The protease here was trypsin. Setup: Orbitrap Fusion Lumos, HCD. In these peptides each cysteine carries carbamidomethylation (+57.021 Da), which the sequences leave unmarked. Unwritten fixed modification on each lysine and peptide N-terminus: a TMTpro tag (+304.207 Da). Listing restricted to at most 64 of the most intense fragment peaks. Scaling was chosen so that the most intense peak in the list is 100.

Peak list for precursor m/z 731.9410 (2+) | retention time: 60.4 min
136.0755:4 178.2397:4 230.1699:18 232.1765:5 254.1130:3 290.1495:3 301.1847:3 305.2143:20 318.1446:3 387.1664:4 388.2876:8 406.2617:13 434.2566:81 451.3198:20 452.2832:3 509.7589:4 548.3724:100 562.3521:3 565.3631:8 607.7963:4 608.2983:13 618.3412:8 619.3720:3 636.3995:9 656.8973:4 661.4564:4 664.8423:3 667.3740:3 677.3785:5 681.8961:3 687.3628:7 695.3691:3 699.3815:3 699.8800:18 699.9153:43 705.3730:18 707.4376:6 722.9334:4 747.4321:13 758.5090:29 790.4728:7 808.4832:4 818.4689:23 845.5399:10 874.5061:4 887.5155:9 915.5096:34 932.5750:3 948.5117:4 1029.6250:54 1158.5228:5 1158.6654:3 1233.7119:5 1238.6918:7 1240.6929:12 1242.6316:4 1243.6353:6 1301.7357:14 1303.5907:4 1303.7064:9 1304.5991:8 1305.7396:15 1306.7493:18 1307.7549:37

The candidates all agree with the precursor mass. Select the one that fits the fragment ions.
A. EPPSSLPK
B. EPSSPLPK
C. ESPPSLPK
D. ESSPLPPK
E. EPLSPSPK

B

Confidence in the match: 0.99
What each peak is: 451.3198 is y1; 548.3724 is y2; 661.4564 is y3; 758.5090 is y4; 845.5399 is y5; 932.5750 is y6; 1029.6250 is y7; 434.2566 is b1; 618.3412 is b3; 705.3730 is b4; 915.5096 is b6; 687.3628 is b4-H2O; 406.2617 is a1; 677.3785 is a4; 887.5155 is a6; 722.9334 is precursor-H2O++; 305.2143 is cleaved tag